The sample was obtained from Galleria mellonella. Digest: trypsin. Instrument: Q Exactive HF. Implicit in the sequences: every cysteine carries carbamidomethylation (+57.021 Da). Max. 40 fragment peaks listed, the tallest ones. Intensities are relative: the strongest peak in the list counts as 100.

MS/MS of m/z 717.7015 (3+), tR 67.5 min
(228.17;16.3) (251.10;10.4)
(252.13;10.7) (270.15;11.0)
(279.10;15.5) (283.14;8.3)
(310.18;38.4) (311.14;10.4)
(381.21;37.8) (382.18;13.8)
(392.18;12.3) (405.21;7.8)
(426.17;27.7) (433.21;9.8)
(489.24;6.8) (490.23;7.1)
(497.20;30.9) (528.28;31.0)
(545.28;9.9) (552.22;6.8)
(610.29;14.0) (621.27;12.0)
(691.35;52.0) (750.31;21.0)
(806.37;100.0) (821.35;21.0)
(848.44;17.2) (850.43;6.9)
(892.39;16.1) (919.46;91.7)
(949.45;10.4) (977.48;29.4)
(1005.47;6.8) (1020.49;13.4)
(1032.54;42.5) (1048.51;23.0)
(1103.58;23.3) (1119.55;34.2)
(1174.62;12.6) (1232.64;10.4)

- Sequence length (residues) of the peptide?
  A total of 19 residues.

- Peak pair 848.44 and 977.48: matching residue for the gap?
  With a residue mass of 129.04, glutamate (E) matches the gap of 129.04.

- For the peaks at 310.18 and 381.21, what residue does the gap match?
  The gap is 71.03, which matches alanine (A), residue mass 71.04.

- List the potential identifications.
  VKPTAYGMEAALIDYFAYK 99%

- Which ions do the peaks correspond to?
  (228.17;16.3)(b2) (251.10;10.4)(int. DY-CO)
(252.13;10.7)(int. PTA-H2O) (270.15;11.0)(int. PTA)
(279.10;15.5)(int. DY) (283.14;8.3)(int. YF-CO)
(310.18;38.4)(y2) (311.14;10.4)(int. YF)
(381.21;37.8)(y3) (382.18;13.8)(int. YFA)
(392.18;12.3)(int. IDY) (405.21;7.8)(unassigned)
(426.17;27.7)(int. DYF) (433.21;9.8)(int. PTAY)
(489.24;6.8)(b9++) (490.23;7.1)(int. PTAYG)
(497.20;30.9)(int. DYFA) (528.28;31.0)(y4)
(545.28;9.9)(unassigned) (552.22;6.8)(unassigned)
(610.29;14.0)(unassigned) (621.27;12.0)(int. PTAYGM)
(691.35;52.0)(y5) (750.31;21.0)(unassigned)
(806.37;100.0)(y6) (821.35;21.0)(unassigned)
(848.44;17.2)(b8) (850.43;6.9)(unassigned)
(892.39;16.1)(unassigned) (919.46;91.7)(y7)
(949.45;10.4)(unassigned) (977.48;29.4)(b9)
(1005.47;6.8)(unassigned) (1020.49;13.4)(unassigned)
(1032.54;42.5)(y8) (1048.51;23.0)(b10)
(1103.58;23.3)(y9) (1119.55;34.2)(b11)
(1174.62;12.6)(y10) (1232.64;10.4)(b12)

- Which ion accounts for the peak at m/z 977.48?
  m/z 977.48 is due to b9, that is, the first 9 residues (VKPTAYGME), charge 1+.

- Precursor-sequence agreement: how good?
  theoretical_mz=717.6992; error=+3.2 ppm.

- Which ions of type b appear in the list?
  b2, b8, b9, b10, b11 and b12.